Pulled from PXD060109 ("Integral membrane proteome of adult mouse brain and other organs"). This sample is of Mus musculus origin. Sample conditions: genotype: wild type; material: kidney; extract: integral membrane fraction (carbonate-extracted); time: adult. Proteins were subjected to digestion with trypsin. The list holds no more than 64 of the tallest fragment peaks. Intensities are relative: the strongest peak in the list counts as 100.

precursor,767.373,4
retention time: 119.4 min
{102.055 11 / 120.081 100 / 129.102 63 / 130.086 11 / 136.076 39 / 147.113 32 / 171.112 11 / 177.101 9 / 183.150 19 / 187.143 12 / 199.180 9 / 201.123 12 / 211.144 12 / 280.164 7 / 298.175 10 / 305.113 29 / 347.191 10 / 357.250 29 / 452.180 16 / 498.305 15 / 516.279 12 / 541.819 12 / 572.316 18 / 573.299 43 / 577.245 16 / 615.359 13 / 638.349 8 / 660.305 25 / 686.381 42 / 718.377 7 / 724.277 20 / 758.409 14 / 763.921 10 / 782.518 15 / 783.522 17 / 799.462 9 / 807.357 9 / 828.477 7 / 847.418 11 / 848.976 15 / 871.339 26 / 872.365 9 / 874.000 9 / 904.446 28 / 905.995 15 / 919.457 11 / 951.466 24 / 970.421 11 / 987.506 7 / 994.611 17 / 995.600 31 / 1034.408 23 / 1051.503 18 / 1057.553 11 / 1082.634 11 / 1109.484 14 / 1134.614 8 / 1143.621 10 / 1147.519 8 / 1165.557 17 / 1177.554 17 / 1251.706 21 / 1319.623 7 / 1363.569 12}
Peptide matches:
  KVTLM(+15.99)EEGFNPTVIKDTLYFM(+15.99)DDAEK, very high, 99%
PTMs: oxidation on M5 and oxidation on M21 | Chemical formula: C136H212N30O46S2 | Calculated monoisotopic mass: 3065.4613 Da | Intensity explained: 47% | Bonds covered: 12 of 25 | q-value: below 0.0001 | From protein: Long-chain fatty acid transport protein 2 (Slc27a2, O35488) | Position in protein: 575-600 | Species: Mus musculus | Precursor neutral mass: 3065.463 Da | Order not shown by the fragments: K1-E6, P11-K15, D16-L18, A24-E25
Interpreted peaks: [(102.06, "imm(E)"), (120.08, "imm(F)"), (129.10, "y1-H2O"), (130.09, "y1-NH3"), (136.08, "imm(Y)"), (147.11, "y1"), (211.14, "b2-NH3"), (280.16, "internal PTV-H2O"), (298.18, "internal PTV"), (347.19, "y3"), (572.32, "b5-NH3"), (577.25, "y5"), (718.38, "b6"), (724.28, "y6"), (847.42, "b7"), (871.34, "y7"), (904.45, "b8"), (919.46, "y16-CH4SO++"), (951.47, "y16++"), (987.51, "b9-CH4SO"), (1034.41, "y8"), (1051.50, "b9"), (1165.56, "b10"), (1363.57, "y11")]
Further peaks fit a co-eluting peptide: KTVEKEILSDINGIM(+15.99)KPGLNAILGPTGGGK, 4+, precursor 767.43. Ions: y6 516.28, y7 573.30, y8 686.38, y9 799.46, b7 828.48, b10 1143.62, y14 1251.71